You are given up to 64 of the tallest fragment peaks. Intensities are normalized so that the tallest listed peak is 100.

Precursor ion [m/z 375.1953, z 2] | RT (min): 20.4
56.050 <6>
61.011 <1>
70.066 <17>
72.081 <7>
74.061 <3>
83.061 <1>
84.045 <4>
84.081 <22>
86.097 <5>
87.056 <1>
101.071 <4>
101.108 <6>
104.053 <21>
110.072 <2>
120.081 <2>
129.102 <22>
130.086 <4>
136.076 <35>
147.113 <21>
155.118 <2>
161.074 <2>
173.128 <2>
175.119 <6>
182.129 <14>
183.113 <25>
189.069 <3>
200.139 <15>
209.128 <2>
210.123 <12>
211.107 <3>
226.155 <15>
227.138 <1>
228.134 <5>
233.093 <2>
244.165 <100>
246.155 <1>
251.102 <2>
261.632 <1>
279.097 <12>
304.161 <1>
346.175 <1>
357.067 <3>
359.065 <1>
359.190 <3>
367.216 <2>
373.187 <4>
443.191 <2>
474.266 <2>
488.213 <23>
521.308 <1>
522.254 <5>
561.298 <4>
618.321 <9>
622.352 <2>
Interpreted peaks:
ion	m/z
y1	147.11
y2	244.17
y5	561.30
b4	359.19
y1-H2O	129.10
y1-NH3	130.09
y2-H2O	226.16
y2-NH3	227.14
b5-H2O	488.21
imm(P)	70.07
imm(V)	72.08
imm(T)	74.06
imm(K-NH3)	84.08
imm(K)	101.11
imm(M)	104.05
First choice: STAVM[Oxidation]PK
Match probability: 0.75

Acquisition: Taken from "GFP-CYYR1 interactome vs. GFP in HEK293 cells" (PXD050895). The sample analysed here came from Homo sapiens. Recorded for this sample: strain: HEK293; material: cell lysate; extract: GFP-Trap affinity pull-down. Proteolysis: trypsin. The fragmentation method was HCD, and the measurements were made on Q Exactive HF-X.